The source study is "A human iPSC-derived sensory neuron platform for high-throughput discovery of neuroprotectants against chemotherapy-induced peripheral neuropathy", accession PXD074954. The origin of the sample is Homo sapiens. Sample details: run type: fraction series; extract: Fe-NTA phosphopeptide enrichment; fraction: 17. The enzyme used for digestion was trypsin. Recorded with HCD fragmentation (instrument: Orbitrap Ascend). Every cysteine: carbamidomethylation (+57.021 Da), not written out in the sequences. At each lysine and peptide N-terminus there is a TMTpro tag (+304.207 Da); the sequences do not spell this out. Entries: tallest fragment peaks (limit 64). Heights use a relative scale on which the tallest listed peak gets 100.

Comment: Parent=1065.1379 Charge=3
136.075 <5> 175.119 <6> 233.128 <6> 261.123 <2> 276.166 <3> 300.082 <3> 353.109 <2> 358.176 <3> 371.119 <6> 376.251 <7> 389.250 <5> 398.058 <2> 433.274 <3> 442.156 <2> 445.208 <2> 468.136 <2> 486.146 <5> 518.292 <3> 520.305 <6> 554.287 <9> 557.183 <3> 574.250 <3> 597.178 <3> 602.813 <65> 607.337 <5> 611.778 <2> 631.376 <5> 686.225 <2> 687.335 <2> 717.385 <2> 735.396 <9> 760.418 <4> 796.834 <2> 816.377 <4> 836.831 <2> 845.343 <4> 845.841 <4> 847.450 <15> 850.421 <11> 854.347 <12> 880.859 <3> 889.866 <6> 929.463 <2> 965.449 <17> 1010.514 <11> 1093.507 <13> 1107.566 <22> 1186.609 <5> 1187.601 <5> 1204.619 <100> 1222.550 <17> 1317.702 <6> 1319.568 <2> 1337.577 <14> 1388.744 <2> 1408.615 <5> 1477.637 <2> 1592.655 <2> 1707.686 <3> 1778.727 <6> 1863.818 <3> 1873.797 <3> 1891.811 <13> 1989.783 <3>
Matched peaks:
- 136.08: Imm-Y
- 175.12: y1
- 233.13: internal PY-CO
- 261.12: internal PY
- 276.17: y2
- 358.18: internal PPY
- 376.25: b1
- 389.25: y3
- 398.06: internal S(ph)DD
- 433.27: b2
- 445.21: internal PPYS
- 518.29: y4
- 520.31: b3
- 554.29: y9²⁺
- 574.25: internal PPYSE
- 602.81: y10²⁺
- 607.34: b4
- 631.38: y5
- 687.34: internal PPYSEL
- 717.39: b5-H2O
- 735.40: b5
- 760.42: y6
- 847.45: y7
- 850.42: b6
- 965.45: b7
- 1010.51: y8
- 1093.51: b8
- 1107.57: y9
- 1186.61: y10-H2O
- 1187.60: y10-NH3
- 1204.62: y10
- 1222.55: b9
- 1317.70: y11
- 1319.57: b10-H2O
- 1337.58: b10
- 1388.74: y12
- 1408.62: b11
- 1477.64: b12-H3PO4
- 1592.66: b13-H3PO4
- 1707.69: b14-H3PO4
- 1778.73: b15-H3PO4
- 1891.81: b16-H3PO4
- 1989.78: b16
Plausible peptides:
1) AGSSQDDQEDAS(ph)DDALPPYSELELTR, probability 0.99
Mods: phosphorylation on S12 | Elemental formula: C123[13C]7H203N32[15N]2O57P | Monoisotopic mass: 3192.3944 Da | Mass error: -0.8 ppm | Explained intensity: 85% | Backbone bonds with an ion: 23 of 25 | From protein: Immunoglobulin-like domain-containing receptor 2 (ILDR2, Q71H61) | Location: 576-601 | Protein's organism: Homo sapiens | Measured neutral mass: 3192.392 Da | Order not fixed by the main ion series: S12-D14